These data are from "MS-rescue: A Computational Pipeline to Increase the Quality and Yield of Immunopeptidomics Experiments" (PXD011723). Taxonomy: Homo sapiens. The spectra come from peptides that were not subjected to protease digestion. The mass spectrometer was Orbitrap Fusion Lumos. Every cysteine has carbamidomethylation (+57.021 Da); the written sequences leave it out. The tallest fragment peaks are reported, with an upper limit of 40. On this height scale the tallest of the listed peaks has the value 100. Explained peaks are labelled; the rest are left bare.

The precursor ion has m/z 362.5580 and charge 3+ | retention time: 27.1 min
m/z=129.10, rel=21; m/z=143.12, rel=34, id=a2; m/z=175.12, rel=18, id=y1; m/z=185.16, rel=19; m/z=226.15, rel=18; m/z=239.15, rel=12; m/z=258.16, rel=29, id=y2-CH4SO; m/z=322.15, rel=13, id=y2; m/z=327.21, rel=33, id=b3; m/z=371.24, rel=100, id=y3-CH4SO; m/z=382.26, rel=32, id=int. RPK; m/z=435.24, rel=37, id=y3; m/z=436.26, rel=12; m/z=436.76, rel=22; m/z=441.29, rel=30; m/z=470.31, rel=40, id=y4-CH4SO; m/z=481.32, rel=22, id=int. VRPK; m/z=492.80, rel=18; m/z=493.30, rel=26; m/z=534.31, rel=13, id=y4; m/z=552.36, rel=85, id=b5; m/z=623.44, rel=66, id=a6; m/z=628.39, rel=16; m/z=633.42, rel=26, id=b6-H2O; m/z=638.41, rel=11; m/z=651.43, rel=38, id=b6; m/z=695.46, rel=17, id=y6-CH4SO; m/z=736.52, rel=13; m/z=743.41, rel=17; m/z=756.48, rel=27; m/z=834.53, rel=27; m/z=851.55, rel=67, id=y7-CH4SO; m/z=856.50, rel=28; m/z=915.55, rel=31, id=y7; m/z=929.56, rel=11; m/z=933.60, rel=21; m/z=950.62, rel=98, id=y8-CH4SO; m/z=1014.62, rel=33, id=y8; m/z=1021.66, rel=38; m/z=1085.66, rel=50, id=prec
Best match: AVRPKVLM(ox)R
Confidence: 0.99
Modified residues: oxidation on M8
Molecular formula: C47H88N16O11S
Theoretical neutral mass: 1084.6539 Da
Bond coverage: 7 of 8
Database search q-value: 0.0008
Protein match: Large ribosomal subunit protein eL34 (RPL34, P49207)
Organism: Homo sapiens
Neutral mass: 1084.652 Da
Order not shown by the fragments: P4-K5